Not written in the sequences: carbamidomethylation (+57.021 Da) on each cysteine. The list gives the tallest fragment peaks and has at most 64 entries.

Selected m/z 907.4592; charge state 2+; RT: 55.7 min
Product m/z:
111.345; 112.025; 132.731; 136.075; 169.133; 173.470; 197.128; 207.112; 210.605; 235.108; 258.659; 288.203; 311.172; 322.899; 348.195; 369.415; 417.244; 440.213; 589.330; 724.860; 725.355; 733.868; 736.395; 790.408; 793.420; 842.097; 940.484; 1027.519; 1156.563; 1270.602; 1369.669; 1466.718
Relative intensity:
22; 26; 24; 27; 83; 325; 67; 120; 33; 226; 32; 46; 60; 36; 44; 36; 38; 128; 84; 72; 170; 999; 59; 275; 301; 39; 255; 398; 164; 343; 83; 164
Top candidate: AYLPVNESFGFTAELR
ID confidence: 99%
Modifications: none | Precursor mass error: -0.4 ppm | Intensity explained: 88% | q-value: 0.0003 | Protein match: Elongation factor 2 (eft2b, B6JXX7) | Location: 770-785 | Taxon: Schizosaccharomyces japonicus | Stretches of unproven order: A1-Y2, T12-A13, L15-R16
Fragment assignments: 136.08 immonium Y, 169.13 internal PV-CO, 197.13 internal PV, 207.11 a2, 235.11 b2, 288.20 y2, 311.17 internal PVN, 348.20 b3, 417.24 y3, 440.21 internal PVNE, 589.33 y5, 724.86 y13-H2O^2, 725.36 y13-NH3^2, 733.87 y13^2, 736.40 y6, 790.41 y14^2, 793.42 y7, 940.48 y8, 1027.52 y9, 1156.56 y10, 1270.60 y11, 1369.67 y12, 1466.72 y13

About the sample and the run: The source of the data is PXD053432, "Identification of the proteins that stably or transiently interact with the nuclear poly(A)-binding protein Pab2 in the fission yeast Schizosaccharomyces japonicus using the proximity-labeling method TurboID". The sample is from Schizosaccharomyces japonicus. Recorded for this sample: material: vegetative cells; genotype: Pab2-TurboID fusion; treatment: bait: Pab2-TurboID proximity labeling; extract: streptavidin enrichment of biotinylated proteins. Digestion of the proteins employed trypsin. Acquired on Orbitrap Fusion with HCD.